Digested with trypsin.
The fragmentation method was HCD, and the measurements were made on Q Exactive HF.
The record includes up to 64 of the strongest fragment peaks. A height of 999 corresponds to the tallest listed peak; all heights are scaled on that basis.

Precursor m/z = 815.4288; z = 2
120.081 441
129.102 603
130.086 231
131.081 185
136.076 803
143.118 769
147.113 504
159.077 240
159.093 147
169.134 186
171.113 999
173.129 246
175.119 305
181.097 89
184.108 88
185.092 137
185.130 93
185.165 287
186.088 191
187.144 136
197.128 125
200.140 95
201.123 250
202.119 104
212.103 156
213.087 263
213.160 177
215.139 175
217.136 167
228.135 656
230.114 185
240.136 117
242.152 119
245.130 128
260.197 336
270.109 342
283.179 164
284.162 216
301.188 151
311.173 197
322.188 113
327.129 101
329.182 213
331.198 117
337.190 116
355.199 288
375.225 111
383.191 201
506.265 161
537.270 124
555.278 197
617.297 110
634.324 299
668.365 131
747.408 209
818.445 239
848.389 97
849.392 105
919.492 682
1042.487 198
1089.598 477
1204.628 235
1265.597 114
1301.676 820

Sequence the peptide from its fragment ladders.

Precursor neutral mass is 1628.843 Da (m/z 815.4288, charge state 2+).

y ions: C-terminus first, starting mass water plus a proton (19.018):
y1 147.113: +128.095 = K
y2 260.197: +113.084 = L/I
y3 375.225: +115.028 = D
y4 506.265: +131.040 = M
y5 634.324: +128.059 = Q
y6 747.408: +113.084 = L/I
y7 818.445: +71.037 = A
y8 919.492: +101.047 = T
y10 1089.598: +170.106 = possibly A + V, or G + L/I
y11 1204.628: +115.030 = D
y12 1301.676: +97.048 = P
Gap between the last y ion and the whole peptide (MH+): 328.17 = an open gap

b ladder (N-terminus first), start = proton (1.007):
b2 171.113: +170.106 = possibly A + V, or G + L/I
b3 228.135: +57.022 = G
b4 329.182: +101.047 = T

Together the steps give [170.106]GTPD[170.106]TALQMDLK, with each open stretch written as its mass. Read L as L or I.

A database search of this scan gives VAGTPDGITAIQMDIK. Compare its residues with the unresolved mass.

VA weighs 170.106, for the gap of 170.106.
GI weighs 170.106, for the gap of 170.106.
Total: 1628.844 Da calculated, 1628.843 Da from the precursor.

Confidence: near certain, 99%
Marked peaks: y1-H2O = 129.102 | y1-NH3 = 130.086 | internal GT-CO = 131.081 | a2 = 143.118 | y1 = 147.113 | internal GT = 159.077 | b2 = 171.113 | internal PD-CO = 185.092 | internal AI = 185.130 | internal IT-CO = 187.144 | internal IT-H2O = 197.128 | a3 = 200.140 | internal AGT-H2O = 212.103 | internal PD = 213.087 | internal IT = 215.139 | b3 = 228.135 | internal AGT = 230.114 | internal IQ = 242.152 | y2 = 260.197 | internal PDG = 270.109 | a4 = 301.188 | b4-H2O = 311.173 | b4 = 329.182 | y3 = 375.225 | internal PDGI = 383.191 | y4 = 506.265 | internal PDGITA = 555.278 | y5-NH3 = 617.297 | y5 = 634.324 | y6 = 747.408 | y7 = 818.445 | y8 = 919.492 | y10 = 1089.598 | y11 = 1204.628 | y12 = 1301.676